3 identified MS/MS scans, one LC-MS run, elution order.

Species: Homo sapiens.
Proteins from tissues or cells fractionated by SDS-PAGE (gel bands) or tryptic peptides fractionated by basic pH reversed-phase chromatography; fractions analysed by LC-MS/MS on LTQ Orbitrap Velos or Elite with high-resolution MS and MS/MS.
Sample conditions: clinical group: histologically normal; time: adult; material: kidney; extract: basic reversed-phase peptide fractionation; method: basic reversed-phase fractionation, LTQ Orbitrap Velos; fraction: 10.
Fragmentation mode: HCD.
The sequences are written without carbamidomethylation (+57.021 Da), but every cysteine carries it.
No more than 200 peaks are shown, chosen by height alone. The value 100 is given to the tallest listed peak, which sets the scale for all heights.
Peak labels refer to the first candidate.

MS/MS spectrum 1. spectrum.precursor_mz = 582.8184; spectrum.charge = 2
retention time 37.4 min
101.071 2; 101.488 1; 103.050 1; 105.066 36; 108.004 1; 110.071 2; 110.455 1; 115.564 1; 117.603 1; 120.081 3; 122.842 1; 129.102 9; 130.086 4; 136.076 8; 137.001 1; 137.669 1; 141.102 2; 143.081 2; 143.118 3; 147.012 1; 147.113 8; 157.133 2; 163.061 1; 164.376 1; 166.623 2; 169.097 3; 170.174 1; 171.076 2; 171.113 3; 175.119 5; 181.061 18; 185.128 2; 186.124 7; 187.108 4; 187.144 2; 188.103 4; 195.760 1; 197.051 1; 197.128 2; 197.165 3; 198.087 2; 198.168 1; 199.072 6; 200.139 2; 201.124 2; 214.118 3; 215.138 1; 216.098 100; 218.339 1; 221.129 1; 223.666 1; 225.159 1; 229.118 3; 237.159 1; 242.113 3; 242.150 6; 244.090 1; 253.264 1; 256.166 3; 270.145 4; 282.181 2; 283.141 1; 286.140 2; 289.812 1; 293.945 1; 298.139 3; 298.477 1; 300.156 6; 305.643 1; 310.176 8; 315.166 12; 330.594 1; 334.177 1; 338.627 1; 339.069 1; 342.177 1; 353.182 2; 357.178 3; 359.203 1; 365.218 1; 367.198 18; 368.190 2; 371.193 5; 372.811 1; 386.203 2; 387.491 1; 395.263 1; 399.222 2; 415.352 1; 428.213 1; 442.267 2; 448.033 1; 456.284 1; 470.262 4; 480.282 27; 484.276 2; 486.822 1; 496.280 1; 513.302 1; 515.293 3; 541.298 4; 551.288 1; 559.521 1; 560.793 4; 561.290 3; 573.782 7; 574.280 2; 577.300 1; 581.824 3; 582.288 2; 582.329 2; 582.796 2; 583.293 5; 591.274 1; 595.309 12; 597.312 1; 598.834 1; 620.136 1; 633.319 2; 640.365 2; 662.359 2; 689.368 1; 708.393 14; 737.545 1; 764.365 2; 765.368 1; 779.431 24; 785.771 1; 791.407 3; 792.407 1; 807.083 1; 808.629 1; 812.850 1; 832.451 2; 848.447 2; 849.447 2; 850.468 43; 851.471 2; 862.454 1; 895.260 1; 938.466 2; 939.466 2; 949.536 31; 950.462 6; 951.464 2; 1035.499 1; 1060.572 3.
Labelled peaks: y1 +K at 147.113, y2 +Y at 310.176, y3 +G at 367.198, y4 +L at 480.282, y5 +D at 595.309, y6 +L at 708.393, y7 +A at 779.431, y8 +A at 850.468, y9 +V at 949.536, b2 +SQ at 216.098, b3 +V at 315.166, b4 +A at 386.203, y1-H2O at 129.102, y1-NH3 at 130.086, y5-H2O at 577.300, y8-H2O at 832.451, y10-NH3 at 1060.572, b2-H2O at 198.087, b2-NH3 at 199.072, b3-NH3 at 298.139, b4-H2O at 368.190, a2 at 188.103, internal AA at 143.081, internal VA-CO at 143.118, internal AL-CO at 157.133, internal VA at 171.113, internal AL at 185.128, internal LD-CO at 201.124, internal LD at 229.118, internal VAA at 242.150, internal AAL at 256.166, internal DLG at 286.140, internal ALD at 300.156, internal LGY at 334.177, internal AALD at 371.193, internal LDLG at 399.222, Q immonium at 101.071, Y immonium at 136.076, y8 isotope at 851.471
Candidate sequences:
1. SQVAALDLGYK (prob. 99%)
Calculated mass: 1163.6186 Da; Bonds covered: 9 of 10

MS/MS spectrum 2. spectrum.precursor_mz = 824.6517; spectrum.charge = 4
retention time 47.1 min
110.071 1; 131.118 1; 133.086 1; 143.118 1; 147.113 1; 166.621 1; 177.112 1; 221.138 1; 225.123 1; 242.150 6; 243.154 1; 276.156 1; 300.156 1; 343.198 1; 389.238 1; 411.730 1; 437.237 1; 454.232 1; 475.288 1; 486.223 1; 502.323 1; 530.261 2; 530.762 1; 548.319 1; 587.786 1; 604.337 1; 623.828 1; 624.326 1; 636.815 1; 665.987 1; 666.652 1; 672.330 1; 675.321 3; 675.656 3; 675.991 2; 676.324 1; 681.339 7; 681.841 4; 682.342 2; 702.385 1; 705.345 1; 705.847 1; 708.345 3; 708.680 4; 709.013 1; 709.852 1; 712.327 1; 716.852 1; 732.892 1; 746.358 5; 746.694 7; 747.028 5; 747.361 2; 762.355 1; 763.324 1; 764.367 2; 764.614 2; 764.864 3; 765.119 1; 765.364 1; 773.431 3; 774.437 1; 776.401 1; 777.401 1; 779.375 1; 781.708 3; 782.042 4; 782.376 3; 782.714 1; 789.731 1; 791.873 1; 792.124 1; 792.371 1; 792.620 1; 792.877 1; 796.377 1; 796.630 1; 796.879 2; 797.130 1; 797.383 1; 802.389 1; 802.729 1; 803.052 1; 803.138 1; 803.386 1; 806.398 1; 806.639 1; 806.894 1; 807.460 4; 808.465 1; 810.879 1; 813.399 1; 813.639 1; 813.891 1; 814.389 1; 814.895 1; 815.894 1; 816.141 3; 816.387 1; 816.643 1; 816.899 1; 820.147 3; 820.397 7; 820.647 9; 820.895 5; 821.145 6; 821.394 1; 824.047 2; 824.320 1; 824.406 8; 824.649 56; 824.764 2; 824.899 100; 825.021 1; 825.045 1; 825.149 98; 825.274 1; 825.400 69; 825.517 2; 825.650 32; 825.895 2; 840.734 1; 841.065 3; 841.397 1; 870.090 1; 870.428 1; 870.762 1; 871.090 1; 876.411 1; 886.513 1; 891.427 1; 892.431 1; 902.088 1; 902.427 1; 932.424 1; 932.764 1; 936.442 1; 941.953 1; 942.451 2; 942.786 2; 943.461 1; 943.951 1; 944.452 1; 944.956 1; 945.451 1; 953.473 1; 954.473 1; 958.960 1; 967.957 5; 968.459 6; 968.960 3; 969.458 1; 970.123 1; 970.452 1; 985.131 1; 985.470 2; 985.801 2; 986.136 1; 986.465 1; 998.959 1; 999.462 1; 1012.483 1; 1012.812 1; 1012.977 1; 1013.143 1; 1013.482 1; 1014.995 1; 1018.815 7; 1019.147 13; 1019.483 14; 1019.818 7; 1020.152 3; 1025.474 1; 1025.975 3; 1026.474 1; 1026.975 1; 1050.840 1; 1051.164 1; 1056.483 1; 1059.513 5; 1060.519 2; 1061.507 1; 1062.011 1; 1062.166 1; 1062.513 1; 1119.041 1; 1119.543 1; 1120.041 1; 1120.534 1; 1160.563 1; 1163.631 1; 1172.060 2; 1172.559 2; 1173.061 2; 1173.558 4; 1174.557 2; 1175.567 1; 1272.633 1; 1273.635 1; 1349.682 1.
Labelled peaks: y1 +K at 147.113, y2 +E at 276.156, y3 +L at 389.238, y4 +L at 502.323, y7 +GGC at 776.401, y8 +D at 891.427, y10 +PA at 1059.513, y10++ at 530.261, y11 +N at 1173.558, y12 +V at 1272.633, y12++ at 636.815, y13++ +H at 705.345, y18++ at 967.957, y19++ +N(+0.98) at 1025.474, y22++ +PPV at 1172.060, y22+++ at 781.708, y24+++ +HK at 870.090, y27+++ +ESE at 985.131, y28+++ +T at 1018.815, y28++++ at 764.367, y29+++ +Q at 1061.507, y29++++ at 796.377, b2 +IQ at 242.150, b3 +T at 343.198, b8 at 953.473, b11++ +PPV at 623.828, b12++ +N(+0.98) at 681.339, b13++ +G at 709.852, b17++ at 943.951, b18++ +H at 1012.483, b18+++ at 675.321, b19+++ +V at 708.345, b20++ +N at 1119.041, b20+++ at 746.358, b22+++ +PA at 802.389, b23+++ +D at 840.734, y9-H2O at 944.452, y18-H2O++ at 958.960, b2-NH3 at 225.123, b4-H2O at 454.232, b8-NH3 at 936.442, b12-H2O++ at 672.330, parent-H2O++++ at 820.147, parent-NH3++++ at 820.397, parent++++ at 824.649, H immonium at 110.071, b2 isotope at 243.154, y10++ isotope at 530.762, b11++ isotope at 624.326, b18+++ isotope at 675.656, b18+++ 2nd isotope at 675.991, b18+++ 3rd isotope at 676.324, b12++ isotope at 681.841, b12++ 2nd isotope at 682.342, y13++ isotope at 705.847, b19+++ isotope at 708.680, b19+++ 2nd isotope at 709.013, b20+++ isotope at 746.694, b20+++ 2nd isotope at 747.028, b20+++ 3rd isotope at 747.361, y28++++ isotope at 764.614, y28++++ 2nd isotope at 764.864, y28++++ 3rd isotope at 765.119, y7 isotope at 777.401, y22+++ isotope at 782.042, y22+++ 2nd isotope at 782.376, y22+++ 3rd isotope at 782.714, y29++++ isotope at 796.630, y29++++ 2nd isotope at 796.879, y29++++ 3rd isotope at 797.130, b22+++ isotope at 802.729, parent-NH3++++ isotope at 820.647, parent-NH3++++ 2nd isotope at 820.895, parent-NH3++++ 3rd isotope at 821.145, parent++++ isotope at 824.899, parent++++ 2nd isotope at 825.149, parent++++ 3rd isotope at 825.400, y24+++ isotope at 870.428, y24+++ 2nd isotope at 870.762, y24+++ 3rd isotope at 871.090, y8 isotope at 892.431, y9-H2O isotope at 945.451, b8 isotope at 954.473, y18++ isotope at 968.459, y18++ 2nd isotope at 968.960, y18++ 3rd isotope at 969.458, y27+++ isotope at 985.470, y27+++ 2nd isotope at 985.801, y27+++ 3rd isotope at 986.136, b18++ isotope at 1012.977, b18++ 2nd isotope at 1013.482, y28+++ isotope at 1019.147, y28+++ 2nd isotope at 1019.483, y28+++ 3rd isotope at 1019.818, y19++ isotope at 1025.975, y19++ 2nd isotope at 1026.474, y19++ 3rd isotope at 1026.975, y10 isotope at 1060.519, b20++ isotope at 1119.543, b20++ 2nd isotope at 1120.041, b20++ 3rd isotope at 1120.534, y22++ isotope at 1172.559, y22++ 2nd isotope at 1173.061, y11 isotope at 1174.557, y11 2nd isotope at 1175.567, y12 isotope at 1273.635
Candidate sequences:
1. IQTESEHKPPVN(+0.98)GSYFAHVNPADGGCLLEK (prob. 99%)
Calculated mass: 3294.5615 Da; Bonds covered: 18 of 29

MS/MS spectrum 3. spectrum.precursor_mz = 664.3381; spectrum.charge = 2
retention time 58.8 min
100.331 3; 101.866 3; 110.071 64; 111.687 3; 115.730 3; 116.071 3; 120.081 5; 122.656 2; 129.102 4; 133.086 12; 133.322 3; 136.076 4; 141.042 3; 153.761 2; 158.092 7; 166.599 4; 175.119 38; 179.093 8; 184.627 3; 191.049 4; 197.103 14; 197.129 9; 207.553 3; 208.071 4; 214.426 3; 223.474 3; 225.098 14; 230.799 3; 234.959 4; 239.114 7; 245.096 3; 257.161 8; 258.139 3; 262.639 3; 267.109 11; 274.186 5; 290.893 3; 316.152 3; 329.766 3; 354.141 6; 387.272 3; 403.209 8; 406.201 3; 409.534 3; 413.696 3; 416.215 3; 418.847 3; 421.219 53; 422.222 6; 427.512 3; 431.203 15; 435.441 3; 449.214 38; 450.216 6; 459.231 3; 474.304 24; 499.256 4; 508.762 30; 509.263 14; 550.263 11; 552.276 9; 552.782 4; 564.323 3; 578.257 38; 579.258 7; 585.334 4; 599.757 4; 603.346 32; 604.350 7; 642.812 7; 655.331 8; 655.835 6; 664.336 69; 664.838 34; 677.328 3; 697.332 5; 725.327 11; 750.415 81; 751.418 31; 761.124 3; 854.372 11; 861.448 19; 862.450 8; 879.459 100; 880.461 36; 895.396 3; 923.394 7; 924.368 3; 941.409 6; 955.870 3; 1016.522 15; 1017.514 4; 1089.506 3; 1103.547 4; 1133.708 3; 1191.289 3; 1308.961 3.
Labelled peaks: y1 +R at 175.119, y2 +V at 274.186, y3 +L at 387.272, y4 +S at 474.304, y5 +E at 603.346, y6 +F at 750.415, y7 +E at 879.459, y8 +H at 1016.522, y8++ at 508.762, y9 +S at 1103.547, y9++ at 552.276, b4 at 449.214, b5 +E at 578.257, b6 +F at 725.327, b7 +E at 854.372, b8 +S at 941.409, y1-NH3 at 158.092, y2-NH3 at 257.161, y5-H2O at 585.334, y7-H2O at 861.448, b4-H2O at 431.203, b8-H2O at 923.394, b8-NH3 at 924.368, a2 at 197.129, a4 at 421.219, a5 at 550.263, a6 at 697.332, parent-H2O++ at 655.331, parent++ at 664.336, internal SH-CO at 197.103, internal SH at 225.098, internal HE-CO at 239.114, internal HE at 267.109, internal SHE at 354.141, H immonium at 110.071, F immonium at 120.081, a4 isotope at 422.222, b4 isotope at 450.216, y8++ isotope at 509.263, y9++ isotope at 552.782, b5 isotope at 579.258, y5 isotope at 604.350, parent-H2O++ isotope at 655.835, parent++ isotope at 664.838, y6 isotope at 751.418, y7-H2O isotope at 862.450, y7 isotope at 880.461
Candidate sequences:
1. (-17.03)-QLSHEFESLVR (prob. 99%)
Calculated mass: 1326.6568 Da; Bonds covered: 9 of 10